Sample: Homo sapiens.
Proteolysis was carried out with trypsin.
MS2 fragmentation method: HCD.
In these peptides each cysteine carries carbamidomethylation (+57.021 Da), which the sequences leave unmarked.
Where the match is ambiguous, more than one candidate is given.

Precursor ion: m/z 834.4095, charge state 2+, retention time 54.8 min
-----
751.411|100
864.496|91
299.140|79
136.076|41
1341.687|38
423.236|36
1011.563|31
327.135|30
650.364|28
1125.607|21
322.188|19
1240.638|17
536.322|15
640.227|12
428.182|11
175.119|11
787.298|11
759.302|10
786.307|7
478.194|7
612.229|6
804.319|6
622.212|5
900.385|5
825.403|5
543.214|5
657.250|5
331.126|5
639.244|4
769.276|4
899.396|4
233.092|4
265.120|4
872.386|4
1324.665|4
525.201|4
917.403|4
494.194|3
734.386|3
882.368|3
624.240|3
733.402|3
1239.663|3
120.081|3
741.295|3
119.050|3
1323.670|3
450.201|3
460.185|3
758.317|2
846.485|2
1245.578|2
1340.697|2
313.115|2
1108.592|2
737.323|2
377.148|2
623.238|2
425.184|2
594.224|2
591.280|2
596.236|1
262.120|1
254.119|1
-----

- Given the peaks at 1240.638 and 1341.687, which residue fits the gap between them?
  The separation is 101.049, consistent with threonine (T) at residue mass 101.048.

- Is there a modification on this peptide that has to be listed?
  Yes (deamidation on N4).

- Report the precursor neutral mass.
  Applying (m/z − 1.00728) × 2 yields 1666.804 Da.

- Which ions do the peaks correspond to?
  m/z 120.08: imm(F)
m/z 136.08: imm(Y)
m/z 175.12: y1
m/z 262.12: int. NF
m/z 265.12: int. YT
m/z 299.14: a2
m/z 313.12: int. TN(deam)N-H2O
m/z 322.19: y2
m/z 327.14: b2
m/z 331.13: int. TN(deam)N
m/z 377.15: int. N(deam)NF
m/z 423.24: y3
m/z 428.18: b3
m/z 478.19: int. TN(deam)NF
m/z 525.20: b4-H2O
m/z 536.32: y4
m/z 543.21: b4
m/z 639.24: b5-H2O
m/z 640.23: b5-NH3
m/z 650.36: y5
m/z 657.25: b5
m/z 733.40: y6-H2O
m/z 734.39: y6-NH3
m/z 751.41: y6
m/z 786.31: b6-H2O
m/z 787.30: b6-NH3
m/z 804.32: b6
m/z 825.40: parent-H2O 2+
m/z 846.49: y7-H2O
m/z 864.50: y7
m/z 899.40: b7-H2O
m/z 900.39: b7-NH3
m/z 917.40: b7
m/z 1011.56: y8
m/z 1108.59: y9-NH3
m/z 1125.61: y9
m/z 1240.64: y10
m/z 1245.58: b10
m/z 1323.67: y11-H2O
m/z 1324.67: y11-NH3
m/z 1341.69: y11

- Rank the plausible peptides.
  YYTN(deam)NFITNLTFR
Probability correct: 99%